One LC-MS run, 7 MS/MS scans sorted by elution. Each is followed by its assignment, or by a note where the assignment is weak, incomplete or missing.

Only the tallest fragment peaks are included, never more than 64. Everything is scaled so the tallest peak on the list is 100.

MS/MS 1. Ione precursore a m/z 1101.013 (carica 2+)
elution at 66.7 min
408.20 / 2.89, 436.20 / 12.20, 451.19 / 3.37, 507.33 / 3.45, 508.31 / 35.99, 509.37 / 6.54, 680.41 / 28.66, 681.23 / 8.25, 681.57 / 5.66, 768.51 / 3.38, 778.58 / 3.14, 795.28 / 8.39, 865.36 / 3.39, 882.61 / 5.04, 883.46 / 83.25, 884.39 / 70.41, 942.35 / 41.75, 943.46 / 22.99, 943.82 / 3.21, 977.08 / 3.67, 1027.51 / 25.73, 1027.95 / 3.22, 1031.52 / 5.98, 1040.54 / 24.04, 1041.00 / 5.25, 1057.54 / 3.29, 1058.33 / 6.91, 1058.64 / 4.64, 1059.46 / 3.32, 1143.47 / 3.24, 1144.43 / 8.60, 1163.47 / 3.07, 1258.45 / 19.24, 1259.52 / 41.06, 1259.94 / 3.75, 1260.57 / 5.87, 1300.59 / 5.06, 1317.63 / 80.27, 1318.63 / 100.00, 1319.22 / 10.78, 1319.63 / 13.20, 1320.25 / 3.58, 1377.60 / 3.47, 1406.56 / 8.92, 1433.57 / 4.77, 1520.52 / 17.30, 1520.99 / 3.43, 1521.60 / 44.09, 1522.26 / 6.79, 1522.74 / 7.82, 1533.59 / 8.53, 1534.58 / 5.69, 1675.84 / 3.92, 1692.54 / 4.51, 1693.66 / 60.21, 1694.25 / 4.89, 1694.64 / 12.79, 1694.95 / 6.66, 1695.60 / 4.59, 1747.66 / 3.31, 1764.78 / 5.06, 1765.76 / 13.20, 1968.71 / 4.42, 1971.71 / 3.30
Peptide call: [TMTpro]-MAC[Carbamidomethyl]TDPYDFDGDGK[TMTpro] with an M+1 precursor
Probability: 99%
Intensity explained: 52% | Source protein: Secreted subtilisin-like protease (KY5_1732, A0A291Q4P7) | Taxon: Streptomyces formicae | Observed mass: 2200.011 Da (M+1 peak)
Annotated peaks:
883.46,b5
1317.63,y9
1693.66,y12
942.35,y6
508.31,y2
680.41,y4
1040.54,y7-NH3
943.46,y6 13C
1258.45,b8
1520.52,b10
436.20,b1
1533.59,y11
795.28,y5
681.23,y4 13C
509.37,y2 13C
1534.58,y11 13C
1300.59,y9-NH3
1764.78,y13
1692.54,b12
1377.60,a9
507.33,b2
865.36,b5-H2O
451.19,y1
1747.66,y13-NH3
1057.54,y7
1143.47,b7
408.20,a1

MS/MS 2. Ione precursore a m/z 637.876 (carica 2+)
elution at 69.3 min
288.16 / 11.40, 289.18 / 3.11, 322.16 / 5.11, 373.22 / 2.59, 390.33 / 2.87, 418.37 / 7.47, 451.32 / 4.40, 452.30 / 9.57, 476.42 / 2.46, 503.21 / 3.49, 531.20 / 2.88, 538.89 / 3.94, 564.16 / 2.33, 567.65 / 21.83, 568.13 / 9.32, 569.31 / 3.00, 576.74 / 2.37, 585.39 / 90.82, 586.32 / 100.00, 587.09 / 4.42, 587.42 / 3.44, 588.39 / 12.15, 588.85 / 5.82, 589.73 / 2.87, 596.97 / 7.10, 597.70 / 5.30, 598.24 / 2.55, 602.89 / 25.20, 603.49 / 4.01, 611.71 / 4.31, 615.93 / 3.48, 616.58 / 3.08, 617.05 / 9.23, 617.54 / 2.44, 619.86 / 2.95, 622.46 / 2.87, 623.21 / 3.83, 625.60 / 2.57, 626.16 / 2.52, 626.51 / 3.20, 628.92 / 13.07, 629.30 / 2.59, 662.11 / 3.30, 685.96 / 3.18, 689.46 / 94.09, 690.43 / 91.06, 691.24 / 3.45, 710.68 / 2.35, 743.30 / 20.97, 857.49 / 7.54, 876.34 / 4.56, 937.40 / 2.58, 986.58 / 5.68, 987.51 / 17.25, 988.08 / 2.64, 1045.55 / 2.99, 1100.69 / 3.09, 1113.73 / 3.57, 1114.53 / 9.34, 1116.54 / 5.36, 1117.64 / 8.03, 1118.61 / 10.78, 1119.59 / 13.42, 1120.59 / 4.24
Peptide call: [TMTpro]-LGVDPAELR with an M+1 precursor
Probability: 85%
Intensity explained: 30% | Source protein: Xanthine dehydrogenase, molybdenum binding subunit (KY5_3098c, A0A291Q9C1) | Taxon: Streptomyces formicae | Observed mass: 1273.737 Da (M+1 peak)
Annotated peaks:
689.46,b4
585.39,y5
288.16,y2
857.49,b6
418.37,b1
986.58,b7
390.33,a1

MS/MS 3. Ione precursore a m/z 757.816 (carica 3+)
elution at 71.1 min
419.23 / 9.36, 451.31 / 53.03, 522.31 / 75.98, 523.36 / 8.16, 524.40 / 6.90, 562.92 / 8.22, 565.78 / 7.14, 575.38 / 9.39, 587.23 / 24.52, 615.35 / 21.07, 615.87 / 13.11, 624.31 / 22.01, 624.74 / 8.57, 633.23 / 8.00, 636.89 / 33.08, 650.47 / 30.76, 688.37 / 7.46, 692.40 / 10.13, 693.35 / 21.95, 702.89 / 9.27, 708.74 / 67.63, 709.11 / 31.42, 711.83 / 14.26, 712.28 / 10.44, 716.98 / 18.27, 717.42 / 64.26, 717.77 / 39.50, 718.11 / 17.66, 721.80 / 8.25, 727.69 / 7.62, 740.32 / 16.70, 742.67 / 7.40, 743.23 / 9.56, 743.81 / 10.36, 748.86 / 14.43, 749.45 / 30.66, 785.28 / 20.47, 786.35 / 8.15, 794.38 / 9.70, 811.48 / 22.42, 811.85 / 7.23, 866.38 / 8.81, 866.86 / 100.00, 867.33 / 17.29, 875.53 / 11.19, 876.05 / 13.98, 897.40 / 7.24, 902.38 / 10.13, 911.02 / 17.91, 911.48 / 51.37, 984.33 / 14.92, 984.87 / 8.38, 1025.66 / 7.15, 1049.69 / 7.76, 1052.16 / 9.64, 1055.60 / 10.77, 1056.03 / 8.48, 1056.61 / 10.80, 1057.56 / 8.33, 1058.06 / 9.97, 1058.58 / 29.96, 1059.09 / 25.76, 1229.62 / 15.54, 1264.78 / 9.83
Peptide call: no confident match
Observed mass: 2270.426 Da

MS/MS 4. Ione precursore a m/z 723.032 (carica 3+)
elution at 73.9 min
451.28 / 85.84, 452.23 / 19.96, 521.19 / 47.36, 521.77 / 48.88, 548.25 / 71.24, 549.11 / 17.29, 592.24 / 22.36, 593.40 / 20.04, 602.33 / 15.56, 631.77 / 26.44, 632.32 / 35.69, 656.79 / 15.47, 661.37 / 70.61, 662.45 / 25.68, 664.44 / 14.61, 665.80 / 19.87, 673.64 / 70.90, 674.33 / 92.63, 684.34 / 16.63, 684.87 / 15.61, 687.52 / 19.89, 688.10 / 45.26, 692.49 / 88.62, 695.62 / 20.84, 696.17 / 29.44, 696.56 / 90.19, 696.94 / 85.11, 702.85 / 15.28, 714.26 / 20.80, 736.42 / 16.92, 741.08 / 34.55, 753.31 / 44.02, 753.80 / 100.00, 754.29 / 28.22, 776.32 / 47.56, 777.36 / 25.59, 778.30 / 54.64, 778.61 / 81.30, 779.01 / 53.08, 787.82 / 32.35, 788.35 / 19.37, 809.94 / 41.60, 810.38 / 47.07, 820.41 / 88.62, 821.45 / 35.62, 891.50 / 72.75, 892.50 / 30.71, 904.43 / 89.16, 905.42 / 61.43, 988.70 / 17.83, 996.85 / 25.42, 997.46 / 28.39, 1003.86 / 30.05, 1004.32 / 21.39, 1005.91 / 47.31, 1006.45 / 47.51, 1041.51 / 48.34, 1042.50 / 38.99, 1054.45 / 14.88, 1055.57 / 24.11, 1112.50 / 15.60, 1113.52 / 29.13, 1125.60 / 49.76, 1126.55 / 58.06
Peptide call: [TMTpro]-ATDLDAYAHQDLPFER with an M+1 precursor
Probability: 99%
Intensity explained: 43% | Source protein: Siderophore biosynthesis non-ribosomal peptide synthetase modules, Bacillibactin synthetase component F (KY5_0487c, A0A291Q1Y7) | Taxon: Streptomyces formicae | Observed mass: 2166.074 Da (M+1 peak)
Annotated peaks:
904.43,y7
820.41,b5
451.28,y3
891.50,b6
548.25,y4
661.37,y5
905.42,y7 13C
1125.60,b8
1041.51,y8
776.32,y6
521.19,y8++
810.38,b12++
753.31,b11++
1042.50,y8 13C
821.45,b5 13C
787.82,y13++
892.50,b6 13C
696.17,b10++
631.77,b9++
662.45,y5 13C
777.36,y6 13C
592.24,b3
452.23,y3 13C
549.11,y4 13C
1112.50,y9
1054.45,b7

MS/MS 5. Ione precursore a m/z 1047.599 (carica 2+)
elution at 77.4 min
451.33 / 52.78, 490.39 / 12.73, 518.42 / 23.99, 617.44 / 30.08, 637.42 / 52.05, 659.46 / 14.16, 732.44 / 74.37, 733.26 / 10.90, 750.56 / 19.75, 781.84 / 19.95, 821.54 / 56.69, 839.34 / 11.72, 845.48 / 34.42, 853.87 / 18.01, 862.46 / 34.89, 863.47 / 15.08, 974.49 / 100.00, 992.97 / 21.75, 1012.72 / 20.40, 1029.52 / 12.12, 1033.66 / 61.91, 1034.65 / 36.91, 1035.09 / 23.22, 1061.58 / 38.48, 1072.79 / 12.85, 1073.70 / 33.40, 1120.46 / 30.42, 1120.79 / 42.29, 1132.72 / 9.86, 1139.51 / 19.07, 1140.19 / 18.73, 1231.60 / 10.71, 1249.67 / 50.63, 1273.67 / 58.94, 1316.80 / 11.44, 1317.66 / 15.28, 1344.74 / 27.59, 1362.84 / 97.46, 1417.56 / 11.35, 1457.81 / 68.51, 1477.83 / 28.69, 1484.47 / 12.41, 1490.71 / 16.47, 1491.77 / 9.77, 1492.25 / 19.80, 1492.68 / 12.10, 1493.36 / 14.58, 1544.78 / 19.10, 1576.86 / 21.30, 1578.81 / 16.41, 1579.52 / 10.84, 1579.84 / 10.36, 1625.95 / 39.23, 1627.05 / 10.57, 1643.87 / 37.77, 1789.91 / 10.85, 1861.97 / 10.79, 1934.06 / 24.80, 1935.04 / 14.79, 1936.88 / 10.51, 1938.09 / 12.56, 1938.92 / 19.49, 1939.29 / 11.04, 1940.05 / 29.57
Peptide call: [TMTpro]-GGVVDLESPDAISVK[TMTpro]
Probability: 99%
Intensity explained: 64% | Source protein: Trypsin-like protease (KY5_1984c, A0A291Q5W9) | Taxon: Streptomyces formicae | Observed mass: 2093.183 Da
Annotated peaks:
974.49,b7
1362.84,y10
732.44,b5
1457.81,b12
1033.66,y7
1273.67,b10
821.54,y5
451.33,y1
637.42,y3
1249.67,y9
1120.79,y8
1625.95,b14-H2O
1061.58,b8
1643.87,b14
1034.65,y7 13C
845.48,b6
617.44,b4
1477.83,y11
1344.74,b11
518.42,b3
1576.86,y12
750.56,y4
1544.78,b13
490.39,a3
733.26,b5 13C
1231.60,y9-H2O
1627.05,b14-H2O 13C

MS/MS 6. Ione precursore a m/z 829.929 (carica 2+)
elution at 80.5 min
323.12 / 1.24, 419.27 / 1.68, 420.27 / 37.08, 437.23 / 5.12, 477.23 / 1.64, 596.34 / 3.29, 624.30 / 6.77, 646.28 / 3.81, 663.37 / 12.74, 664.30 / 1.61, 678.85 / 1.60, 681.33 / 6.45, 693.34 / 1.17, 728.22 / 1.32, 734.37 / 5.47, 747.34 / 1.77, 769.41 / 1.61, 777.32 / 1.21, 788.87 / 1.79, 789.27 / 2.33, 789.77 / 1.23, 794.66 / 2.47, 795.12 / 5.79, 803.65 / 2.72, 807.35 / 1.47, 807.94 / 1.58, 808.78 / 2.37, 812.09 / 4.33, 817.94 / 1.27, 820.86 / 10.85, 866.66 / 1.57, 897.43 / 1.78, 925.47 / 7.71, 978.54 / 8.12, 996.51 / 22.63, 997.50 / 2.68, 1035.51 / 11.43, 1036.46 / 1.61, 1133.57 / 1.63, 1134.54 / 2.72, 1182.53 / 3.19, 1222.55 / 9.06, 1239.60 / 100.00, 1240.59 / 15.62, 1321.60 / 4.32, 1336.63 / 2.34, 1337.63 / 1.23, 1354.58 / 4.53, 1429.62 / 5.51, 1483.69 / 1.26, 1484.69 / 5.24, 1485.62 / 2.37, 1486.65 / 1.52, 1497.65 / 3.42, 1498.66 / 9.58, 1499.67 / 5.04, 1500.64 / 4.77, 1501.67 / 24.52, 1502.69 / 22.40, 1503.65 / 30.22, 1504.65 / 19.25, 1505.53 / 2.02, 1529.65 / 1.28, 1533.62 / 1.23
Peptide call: [TMTpro]-N[Deamidated]GFGPFAPEVYR
Probability: 98%
Intensity explained: 60% | Source protein: 4-aminobutyrate aminotransferase (KY5_5831c, A0A291QGL1) | Taxon: Streptomyces formicae | Observed mass: 1657.843 Da
Annotated peaks:
1239.60,y11
420.27,b1
996.51,b7
1240.59,y11 13C
663.37,y5 or b4-H2O
1035.51,y9
820.86,p-H2O++
1222.55,b9
978.54,y8
925.47,b6
624.30,b3
681.33,b4
734.37,y6
1484.69,b11
437.23,y3
1321.60,b10
646.28,y5-NH3
596.34,a3
1182.53,y10
997.50,b7 13C
1485.62,b11 13C
477.23,b2
1036.46,y9 13C

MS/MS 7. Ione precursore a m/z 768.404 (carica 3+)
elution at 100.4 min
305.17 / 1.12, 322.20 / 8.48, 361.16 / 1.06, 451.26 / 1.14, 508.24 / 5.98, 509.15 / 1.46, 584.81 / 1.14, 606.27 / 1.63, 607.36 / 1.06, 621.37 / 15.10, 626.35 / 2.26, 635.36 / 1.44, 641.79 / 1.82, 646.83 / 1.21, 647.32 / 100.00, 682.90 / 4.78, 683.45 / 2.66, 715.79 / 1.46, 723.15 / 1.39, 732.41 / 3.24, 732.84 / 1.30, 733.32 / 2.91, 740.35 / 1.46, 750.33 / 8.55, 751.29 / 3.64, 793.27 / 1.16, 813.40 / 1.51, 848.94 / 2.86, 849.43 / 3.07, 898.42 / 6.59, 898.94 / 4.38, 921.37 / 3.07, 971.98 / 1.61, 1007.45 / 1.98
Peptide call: [TMTpro]-GPGPVVDLETLQDAVFADR
Probability: 90%
Intensity explained: 10% | Source protein: Transcriptional regulator, DeoR family (KY5_5638, A0A291QGL4) | Taxon: Streptomyces formicae | Observed mass: 2302.190 Da
Annotated peaks:
508.24,y4
682.90,b11-H2O++
921.37,y8
848.94,b14++
626.35,b10-H2O++
509.15,y4 13C

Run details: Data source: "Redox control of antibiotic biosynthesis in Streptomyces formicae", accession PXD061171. The sample was obtained from Streptomyces formicae. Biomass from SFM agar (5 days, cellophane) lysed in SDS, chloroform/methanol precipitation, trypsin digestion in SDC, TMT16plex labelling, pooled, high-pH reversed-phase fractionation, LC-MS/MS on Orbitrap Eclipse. Sample conditions: material: whole-cell biomass; medium: SFM agar; time: 5 days growth. The enzyme used for digestion was trypsin. Tandem mass spectra were obtained on Orbitrap Eclipse by means of CID fragmentation. The fragment scans are low resolution (about ±0.5 m/z).